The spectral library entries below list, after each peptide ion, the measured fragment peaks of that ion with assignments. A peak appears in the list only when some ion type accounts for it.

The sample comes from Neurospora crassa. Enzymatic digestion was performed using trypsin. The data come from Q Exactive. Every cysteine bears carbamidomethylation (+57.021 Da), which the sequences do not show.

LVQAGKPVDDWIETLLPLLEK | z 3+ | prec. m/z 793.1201
picco 101.07: 200 <imm(Q)>,
picco 129.10: 290 <y1-H2O>,
picco 130.07: 220 <y2-NH3 2+>,
picco 130.09: 54 <y1-NH3>,
picco 147.11: 142 <y1>,
picco 159.09: 672 <imm(W)>,
picco 169.13: 114 <int. PV-CO>,
picco 183.15: 216 <int. LP-CO>,
picco 185.16: 496 <a2>,
picco 186.12: 151 <int. GK>,
picco 187.14: 90 <int. TL-CO>,
picco 197.13: 65 <int. PV>,
picco 200.10: 66 <int. QA>,
picco 211.15: 387 <int. LP>,
picco 213.16: 192 <b2>,
picco 215.14: 161 <int. TL>,
picco 228.13: 78 <int. VQ>,
picco 243.13: 133 <int. IE>,
picco 258.14: 102 <y2-H2O>,
picco 276.16: 114 <y2>,
picco 312.16: 63 <int. PVD>,
picco 324.23: 255 <int. LLP>,
picco 326.17: 146 <int. IET-H2O>,
picco 341.22: 172 <b3>,
picco 344.18: 93 <int. IET>,
picco 389.24: 223 <y3>,
picco 412.25: 66 <b4>,
picco 425.27: 51 <int. TLLP>,
picco 427.18: 142 <int. PVDD>,
picco 453.27: 249 <int. PLLE>,
picco 502.32: 47 <y4>,
picco 597.38: 63 <b6>,
picco 599.38: 999 <y5>,
picco 613.26: 117 <int. PVDDW>,
picco 712.46: 356 <y6>,
picco 825.55: 122 <y7>,
picco 926.60: 165 <y8>,
picco 1023.55: 197 <b10>,
picco 1055.64: 221 <y9>,
picco 1209.63: 109 <b11>
Estimated confidence: 99%

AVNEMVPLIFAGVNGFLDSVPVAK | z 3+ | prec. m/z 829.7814
picco 104.05: 48 <imm(M)>,
picco 120.08: 517 <imm(F)>,
picco 129.10: 158 <y1-H2O>,
picco 130.09: 52 <y1-NH3>,
picco 143.12: 169 <a2>,
picco 147.11: 69 <y1>,
picco 169.13: 117 <int. VP-CO>,
picco 171.11: 110 <b2>,
picco 172.07: 37 <int. NG>,
picco 183.15: 149 <int. PL-CO>,
picco 191.12: 42 <int. FA-CO>,
picco 197.13: 152 <int. VP>,
picco 200.14: 61 <y2-H2O>,
picco 211.15: 286 <int. PL>,
picco 214.12: 48 <int. VN>,
picco 216.10: 37 <int. NE-CO>,
picco 218.15: 297 <y2>,
picco 219.11: 56 <int. FA>,
picco 226.08: 75 <int. NE-H2O>,
picco 244.09: 221 <int. NE>,
picco 268.17: 135 <int. PVA>,
picco 276.14: 78 <int. FAG>,
picco 284.16: 42 <int. SVP>,
picco 285.16: 105 <b3>,
picco 317.22: 44 <y3>,
picco 319.14: 99 <int. NGF>,
picco 324.23: 151 <int. PLI>,
picco 343.16: 42 <int. VNE>,
picco 375.14: 183 <int. NEM>,
picco 396.26: 54 <y4-H2O>,
picco 397.17: 37 <b4-NH3>,
picco 414.20: 147 <b4>,
picco 414.27: 999 <y4>,
picco 471.30: 42 <int. PLIF>,
picco 474.20: 89 <int. VNEM>,
picco 513.34: 41 <y5>,
picco 528.21: 64 <b5-NH3>,
picco 542.33: 37 <int. PLIFA>,
picco 545.24: 156 <b5>,
picco 599.36: 48 <int. PLIFAG>,
picco 600.37: 88 <y6>,
picco 644.31: 129 <b6>,
picco 715.40: 131 <y7>,
picco 854.43: 59 <b8>,
picco 1032.57: 85 <y10>,
picco 1146.60: 61 <y11>
Estimated confidence: 99%

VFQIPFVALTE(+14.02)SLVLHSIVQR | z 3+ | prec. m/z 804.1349
picco 101.07: 906 <imm(Q)>,
picco 120.08: 808 <imm(F)>,
picco 143.12: 51 <int. VA-CO>,
picco 171.11: 53 <int. VA>,
picco 175.12: 225 <y1>,
picco 197.13: 194 <int. LT-H2O>,
picco 201.12: 78 <int. SL>,
picco 214.15: 292 <int. QI-CO>,
picco 215.14: 72 <int. LT>,
picco 217.13: 522 <int. PF-CO>,
picco 219.15: 737 <a2>,
picco 242.15: 93 <int. QI>,
picco 245.13: 850 <int. PF>,
picco 247.14: 667 <b2>,
picco 276.14: 452 <int. FQ>,
picco 303.18: 80 <y2>,
picco 318.18: 70 <int. FVA>,
picco 344.20: 681 <int. PFV>,
picco 347.21: 54 <a3>,
picco 375.20: 999 <b3>,
picco 402.25: 123 <y3>,
picco 415.23: 565 <int. PFVA>,
picco 515.33: 56 <y4>,
picco 528.32: 156 <int. PFVAL>,
picco 602.36: 319 <y5>,
picco 698.40: 76 <y12 2+>,
picco 739.42: 381 <y6>,
picco 790.46: 87 <y14 2+>,
picco 852.51: 450 <y7>,
picco 951.58: 372 <y8>,
picco 953.55: 62 <y17-NH3 2+>,
picco 962.06: 115 <y17 2+>,
picco 1064.66: 181 <y9>,
picco 1151.69: 344 <y10>,
picco 1294.75: 261 <y11>,
picco 1395.80: 361 <y12>,
picco 1508.89: 156 <y13>,
picco 1579.90: 141 <y14>
Estimated confidence: 90%

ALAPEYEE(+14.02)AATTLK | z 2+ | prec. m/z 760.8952
picco 102.06: 110 <imm(E)>,
picco 129.10: 586 <y1-H2O>,
picco 130.09: 142 <y1-NH3>,
picco 136.08: 360 <imm(Y)>,
picco 147.11: 356 <y1>,
picco 157.13: 837 <a2>,
picco 185.13: 999 <b2>,
picco 256.17: 113 <b3>,
picco 298.14: 108 <int. APE>,
picco 361.24: 120 <y3>,
picco 390.17: 193 <int. PEY>,
picco 462.29: 171 <y4>,
picco 519.21: 126 <int. PEYE>,
picco 533.33: 131 <y5>,
picco 604.37: 181 <y6>,
picco 633.31: 152 <y11 2+>,
picco 662.27: 94 <int. PEYEE(+14.02)>,
picco 716.38: 91 <y13-H2O 2+>,
picco 747.43: 281 <y7>,
picco 876.47: 245 <y8>,
picco 1039.53: 512 <y9>,
picco 1168.58: 168 <y10>
Estimated confidence: 85%